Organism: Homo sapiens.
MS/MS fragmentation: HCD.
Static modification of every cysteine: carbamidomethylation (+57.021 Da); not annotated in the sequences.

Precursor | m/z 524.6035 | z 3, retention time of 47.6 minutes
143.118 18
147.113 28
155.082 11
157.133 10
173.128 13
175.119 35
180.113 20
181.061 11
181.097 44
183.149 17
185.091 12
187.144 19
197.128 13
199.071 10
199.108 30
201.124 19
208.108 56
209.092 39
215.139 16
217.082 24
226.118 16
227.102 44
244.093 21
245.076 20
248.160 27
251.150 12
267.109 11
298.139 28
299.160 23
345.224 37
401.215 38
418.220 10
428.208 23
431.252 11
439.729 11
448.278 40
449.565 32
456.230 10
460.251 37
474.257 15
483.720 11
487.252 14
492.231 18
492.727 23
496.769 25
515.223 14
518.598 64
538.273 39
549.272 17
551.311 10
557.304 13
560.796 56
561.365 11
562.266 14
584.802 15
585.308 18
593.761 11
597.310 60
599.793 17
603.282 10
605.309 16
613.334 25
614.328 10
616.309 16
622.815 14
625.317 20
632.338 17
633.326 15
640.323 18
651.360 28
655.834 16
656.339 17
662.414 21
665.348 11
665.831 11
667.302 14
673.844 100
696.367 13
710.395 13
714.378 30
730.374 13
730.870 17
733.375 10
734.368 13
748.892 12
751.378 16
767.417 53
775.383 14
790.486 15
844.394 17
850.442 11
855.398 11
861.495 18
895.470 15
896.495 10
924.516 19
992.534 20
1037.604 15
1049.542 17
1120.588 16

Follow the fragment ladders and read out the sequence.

The precursor m/z of 524.6035 at charge 3+ translates to a neutral mass of 1570.789 Da.

Here is the y series, read from the C-terminus and starting from water plus a proton (19.018):
y1 175.119: +156.101 = R
y3 345.224: +170.105 = a gap that may be A + V, or G + L/I (this step gives no order)
y4 460.251: +115.027 = D
y5 597.310: +137.059 = H
y6 710.395: +113.085 = L/I
y7 767.417: +57.022 = G
y8 895.470: +128.053 = Q
y9 992.534: +97.064 = P
y10 1049.542: +57.008 = G
y11 1120.588: +71.046 = A
Remainder from the last y ion to MH+: 451.21 = an unresolved gap

Sequence with mass gaps: <451.21>AGPQGLHD<170.105>R. Any L could be I.

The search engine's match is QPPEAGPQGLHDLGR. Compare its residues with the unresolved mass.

QPPE weighs 451.207, for the gap of 451.21.
LG weighs 170.106, for the gap of 170.105.
Total: 1570.785 Da calculated, 1570.789 Da from the precursor.

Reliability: 0.99
Fragment matches:
175.119,y1
345.224,y3
460.251,y4
597.310,y5
299.160,y5++
710.395,y6
767.417,y7
895.470,y8
992.534,y9
496.769,y9++
1049.542,y10
1120.588,y11
560.796,y11++
625.317,y12++
673.844,y13++
449.565,y13+++
226.118,b2
439.729,y8-NH3++
616.309,y12-H2O++
208.108,b2-H2O
209.092,b2-NH3
562.266,b6-H2O
844.394,b9-H2O
518.598,prec-H2O+++
298.139,int. PEA